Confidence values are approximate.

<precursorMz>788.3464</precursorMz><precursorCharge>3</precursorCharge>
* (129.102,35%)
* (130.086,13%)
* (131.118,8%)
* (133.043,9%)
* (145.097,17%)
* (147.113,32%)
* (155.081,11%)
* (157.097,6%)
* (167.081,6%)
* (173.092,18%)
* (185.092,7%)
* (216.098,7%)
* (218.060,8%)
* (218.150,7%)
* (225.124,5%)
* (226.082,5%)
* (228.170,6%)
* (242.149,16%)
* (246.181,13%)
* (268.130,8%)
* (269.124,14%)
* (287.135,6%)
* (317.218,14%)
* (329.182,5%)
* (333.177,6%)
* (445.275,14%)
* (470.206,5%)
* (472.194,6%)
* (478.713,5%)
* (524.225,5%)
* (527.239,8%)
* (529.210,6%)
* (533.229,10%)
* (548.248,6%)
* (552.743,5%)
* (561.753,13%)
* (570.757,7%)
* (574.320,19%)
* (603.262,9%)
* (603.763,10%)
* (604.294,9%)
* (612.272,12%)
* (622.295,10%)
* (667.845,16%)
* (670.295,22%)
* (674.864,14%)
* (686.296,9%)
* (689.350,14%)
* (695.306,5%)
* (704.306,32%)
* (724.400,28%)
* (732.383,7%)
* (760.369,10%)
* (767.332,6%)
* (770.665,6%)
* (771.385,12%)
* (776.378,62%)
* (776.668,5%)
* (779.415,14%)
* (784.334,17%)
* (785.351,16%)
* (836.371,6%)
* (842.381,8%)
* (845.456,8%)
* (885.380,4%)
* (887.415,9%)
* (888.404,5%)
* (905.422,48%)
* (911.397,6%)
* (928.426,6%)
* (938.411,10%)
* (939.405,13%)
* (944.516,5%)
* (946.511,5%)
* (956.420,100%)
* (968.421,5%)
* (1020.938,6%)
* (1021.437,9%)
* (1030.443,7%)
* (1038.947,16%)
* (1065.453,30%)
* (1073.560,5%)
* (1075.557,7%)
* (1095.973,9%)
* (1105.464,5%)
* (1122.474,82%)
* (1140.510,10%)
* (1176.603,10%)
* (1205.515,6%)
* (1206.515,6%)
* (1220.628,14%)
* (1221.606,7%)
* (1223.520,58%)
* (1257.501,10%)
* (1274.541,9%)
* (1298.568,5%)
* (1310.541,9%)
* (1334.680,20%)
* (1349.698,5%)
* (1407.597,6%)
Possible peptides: {"ATNPTHYGNPSTGC(+57.02)ESDEQAVK": "99%"}
PTMs: carbamidomethylation on C14 | Formula: C96H147N29O39S | Calculated mass: 2362.0132 Da | Precursor mass error: +1.8 ppm | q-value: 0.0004 | Observed mass: 2362.017 Da | Peptide ends: one end was not made by the enzyme | Residues whose order the peaks leave open: A1-T2, P4-H6
Interpreted peaks: y1-H2O at 129.102 | y1-NH3 at 130.086 | imm. C(cam) at 133.043 | a2 at 145.097 | y1 at 147.113 | b2-H2O at 155.081 | int(PS-CO) at 157.097 | int(PS-H2O) at 167.081 | b2 at 173.092 | int(PS) at 185.092 | int(TN) at 216.098 | int(GC(+57.02)) at 218.060 | y2-H2O at 228.170 | y2 at 246.181 | b3-H2O at 269.124 | b3 at 287.135 | y3 at 317.218 | y4 at 445.275 | b9-NH3++ at 470.206 | int(HYGN) at 472.194 | b9++ at 478.713 | y9-H2O++ at 524.225 | b10++ at 527.239 | y9++ at 533.229 | b11-H2O++ at 561.753 | b11++ at 570.757 | y5 at 574.320 | y11-H2O++ at 603.262 | y11-H2O++ iso1 at 603.763 | b6 at 622.295 | int(PTHYGN) at 670.295 | y6 at 689.350 | y13-H2O++ at 695.306 | y13++ at 704.306 | y7 at 776.378 | b7 at 785.351 | b8 at 842.381 | y8-H2O at 887.415 | y8 at 905.422 | a9 at 928.426 | b9-H2O at 938.411 | b9-NH3 at 939.405 | b9 at 956.420 | y19-NH3++ at 1030.443 | y19++ at 1038.947 | y9 at 1065.453 | y20++ at 1095.973 | y10 at 1122.474 | b11 at 1140.510 | y11-H2O at 1205.515 | y11-H2O iso1 at 1206.515 | y11 at 1223.520 | b13 at 1298.568 | y12 at 1310.541 | y13 at 1407.597

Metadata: Proteolysis: trypsin. Tandem mass spectra were obtained by HCD.